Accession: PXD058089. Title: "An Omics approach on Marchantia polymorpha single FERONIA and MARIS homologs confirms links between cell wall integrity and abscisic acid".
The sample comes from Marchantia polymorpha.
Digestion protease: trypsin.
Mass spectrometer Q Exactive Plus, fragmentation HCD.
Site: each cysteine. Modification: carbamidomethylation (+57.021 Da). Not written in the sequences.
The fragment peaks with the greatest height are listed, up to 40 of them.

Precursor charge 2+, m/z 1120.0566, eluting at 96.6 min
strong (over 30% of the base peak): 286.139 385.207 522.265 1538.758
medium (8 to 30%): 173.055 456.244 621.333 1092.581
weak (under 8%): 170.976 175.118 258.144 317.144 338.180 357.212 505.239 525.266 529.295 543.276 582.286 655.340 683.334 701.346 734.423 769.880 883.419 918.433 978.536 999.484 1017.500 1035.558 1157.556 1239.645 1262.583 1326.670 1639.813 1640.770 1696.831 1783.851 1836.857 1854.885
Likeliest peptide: [Carbamyl]-ELVASGTPDSFGGPFLVPSYR (0.90)
Mods: carbamylation on the N-terminus
Mass error: +1.3 ppm
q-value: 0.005
Source protein: 33 kDa subunit of oxygen evolving system of photosystem II (AXG93_4295s1910, A0A176WD99)
Position in protein: 214-234
Species: Marchantia polymorpha
Precursor neutral mass: 2238.099 Da
Residues whose order the peaks leave open: P8-D9, P14-F15, P18-S19
Marked peaks: 173.055 is b1, 175.118 is y1, 258.144 is a2, 286.139 is b2, 317.144 is int. ASGT, 338.180 is y2, 357.212 is a3, 385.207 is b3, 456.244 is b4, 505.239 is y4-NH3, 522.265 is y4, 525.266 is b5-H2O, 543.276 is b5, 582.286 is b6-H2O, 621.333 is y5, 683.334 is b7-H2O, 701.346 is b7, 734.423 is y6, 769.880 is y14++, 883.419 is y17-H2O++, 978.536 is y8, 1035.558 is y9, 1092.581 is y10, 1239.645 is y11, 1326.670 is y12, 1538.758 is y14, 1639.813 is y15, 1696.831 is y16, 1783.851 is y17, 1854.885 is y18